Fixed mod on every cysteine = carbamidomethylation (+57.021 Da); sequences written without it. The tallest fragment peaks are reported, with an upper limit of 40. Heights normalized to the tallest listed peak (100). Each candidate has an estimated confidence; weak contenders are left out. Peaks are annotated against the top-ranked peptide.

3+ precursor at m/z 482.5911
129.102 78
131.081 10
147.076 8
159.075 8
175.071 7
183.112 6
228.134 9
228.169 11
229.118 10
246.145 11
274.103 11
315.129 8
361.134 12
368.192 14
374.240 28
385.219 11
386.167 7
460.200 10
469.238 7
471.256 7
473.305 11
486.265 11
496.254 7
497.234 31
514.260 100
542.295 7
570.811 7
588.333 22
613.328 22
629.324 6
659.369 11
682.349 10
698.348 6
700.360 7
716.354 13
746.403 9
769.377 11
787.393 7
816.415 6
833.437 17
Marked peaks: {"y2 +QV": 246.145, "y3 +K": 374.240, "y4 +V": 473.305, "y5 +D": 588.333, "y6 +A": 659.369, "y7 +S": 746.403, "y8 +S": 833.437, "b4": 385.219, "b5 +E": 514.260, "b6 +V": 613.328, "b7 +S": 700.360, "b8 +S": 787.393, "y2-H2O": 228.134, "y2-NH3": 229.118, "y8-NH3": 816.415, "b2-NH3": 183.112, "b4-NH3": 368.192, "b5-H2O": 496.254, "b5-NH3": 497.234, "b7-H2O": 682.349, "b8-H2O": 769.377, "a5": 486.265, "int SA-CO": 131.081, "int SS-CO": 147.076, "int SA": 159.075, "int SS": 175.071, "int VK": 228.169, "int SAD": 274.103, "int ANE": 315.129, "int SSAD": 361.134, "int AANE": 386.167, "int DVKQ": 471.256}
First choice: KAANEVSSADVKQV (confidence 99%)
Modified residues: none | Molecular formula: C60H104N18O23 | Precursor mass error: -0.5 ppm | Backbone bonds with an ion: 9 of 13 | Species: Homo sapiens | Order taken from the database: K1-N4, Q13-V14

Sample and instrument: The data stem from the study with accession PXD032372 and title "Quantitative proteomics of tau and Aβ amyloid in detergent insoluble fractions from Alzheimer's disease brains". Organism of origin: Homo sapiens. Conditions of this sample: material: frontal cortex; clinical group: Alzheimer's disease. Peptides were generated by digestion with Lys-N. Spectra from Orbitrap Eclipse, fragmentation method HCD.